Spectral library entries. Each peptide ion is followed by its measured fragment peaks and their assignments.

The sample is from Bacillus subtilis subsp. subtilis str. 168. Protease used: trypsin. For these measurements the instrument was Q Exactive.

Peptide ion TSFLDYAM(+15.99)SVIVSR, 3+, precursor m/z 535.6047
110.07 <100>
120.08 <70> "immonium F"
133.90 <10>
136.08 <64> "immonium Y"
147.11 <10>
159.11 <11>
161.09 <18> "a2"
175.12 <27> "y1"
178.29 <11>
189.09 <13> "b2"
262.15 <14> "y2"
267.11 <20>
299.06 <30>
361.22 <25> "y3"
380.19 <12>
395.50 <11>
474.30 <72> "y4"
541.22 <11>
573.37 <13> "y5"
660.40 <22> "y6"
836.61 <17>
Match probability: 99%